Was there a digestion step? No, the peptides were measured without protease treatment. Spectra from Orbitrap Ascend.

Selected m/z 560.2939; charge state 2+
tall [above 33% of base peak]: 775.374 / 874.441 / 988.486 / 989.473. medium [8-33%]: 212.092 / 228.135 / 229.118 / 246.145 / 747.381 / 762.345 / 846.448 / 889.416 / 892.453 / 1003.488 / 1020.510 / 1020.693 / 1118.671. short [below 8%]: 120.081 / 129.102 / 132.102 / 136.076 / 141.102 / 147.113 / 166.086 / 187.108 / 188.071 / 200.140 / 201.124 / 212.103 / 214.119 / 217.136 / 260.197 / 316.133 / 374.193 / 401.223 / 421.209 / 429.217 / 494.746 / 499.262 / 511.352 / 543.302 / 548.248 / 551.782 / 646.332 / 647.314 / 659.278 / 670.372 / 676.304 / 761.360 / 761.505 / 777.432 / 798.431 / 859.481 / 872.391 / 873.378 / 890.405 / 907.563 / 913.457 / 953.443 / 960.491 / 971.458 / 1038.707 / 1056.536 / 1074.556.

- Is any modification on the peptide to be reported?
  Nope.

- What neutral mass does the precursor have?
  Neutral mass: 1118.573 Da; formula: (m/z − 1.00728) × 2.

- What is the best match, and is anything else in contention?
  VQDRFEVNI
Est. probability: 99%

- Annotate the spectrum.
  120.081,imm F
132.102,y1
200.140,a2
214.119,int(VN)
228.135,b2
229.118,y2-NH3
246.145,y2
494.746,b8 2+
499.262,b4
548.248,int(DRFE)
551.782,p-NH3 2+
646.332,b5
747.381,a6
775.374,b6
777.432,y6
846.448,a7
874.441,b7
892.453,y7
960.491,a8
971.458,b8-NH3
988.486,b8
1003.488,y8-NH3
1020.510,y8